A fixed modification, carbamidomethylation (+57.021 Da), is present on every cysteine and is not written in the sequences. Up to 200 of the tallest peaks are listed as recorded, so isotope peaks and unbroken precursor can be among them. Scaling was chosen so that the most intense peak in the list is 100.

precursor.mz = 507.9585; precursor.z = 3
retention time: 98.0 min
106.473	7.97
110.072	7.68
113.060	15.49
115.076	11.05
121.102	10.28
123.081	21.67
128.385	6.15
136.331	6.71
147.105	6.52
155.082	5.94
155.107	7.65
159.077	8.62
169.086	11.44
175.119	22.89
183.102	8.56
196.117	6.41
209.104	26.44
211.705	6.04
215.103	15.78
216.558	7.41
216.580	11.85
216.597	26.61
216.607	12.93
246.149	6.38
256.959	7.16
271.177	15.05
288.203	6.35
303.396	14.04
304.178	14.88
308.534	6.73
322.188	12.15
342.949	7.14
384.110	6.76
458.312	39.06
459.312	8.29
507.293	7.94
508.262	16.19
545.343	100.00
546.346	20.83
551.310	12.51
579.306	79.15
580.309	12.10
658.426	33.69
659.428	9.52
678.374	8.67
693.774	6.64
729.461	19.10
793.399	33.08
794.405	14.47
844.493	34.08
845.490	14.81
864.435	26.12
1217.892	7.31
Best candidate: HALWAVDALSGIIR
Probability: 99%
Competing matches: n/a
Elemental formula: C70H112N20O18
Calculated mass: 1520.8463 Da
Precursor error: +4.8 ppm
Share of listed intensity explained: 67%
Backbone bonds with an ion: 10 of 13
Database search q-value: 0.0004
Neutral mass: 1520.854 Da
Peaks accounted for: {"175.119": "y1", "288.203": "y2", "458.312": "y4", "545.343": "y5", "658.426": "y6", "729.461": "y7", "844.493": "y8", "209.104": "b2", "322.188": "b3", "579.306": "b5", "678.374": "b6", "793.399": "b7", "864.435": "b8", "271.177": "y2-NH3", "304.178": "b3-H2O", "551.310": "a5", "215.103": "internal VD", "110.072": "imm. H", "459.312": "y4 M+1", "546.346": "y5 M+1", "580.309": "b5 M+1", "659.428": "y6 M+1", "794.405": "b7 M+1", "845.490": "y8 M+1"}

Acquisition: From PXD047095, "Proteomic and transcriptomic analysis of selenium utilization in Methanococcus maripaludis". The sample was obtained from Methanococcus maripaludis. Sample conditions: strain: JJ (DSM 2067); genome: CP026606; material: cells; medium: McSe medium. Proteolytic enzyme: trypsin. The mass spectrometer used was Q Exactive, with HCD as the fragmentation method.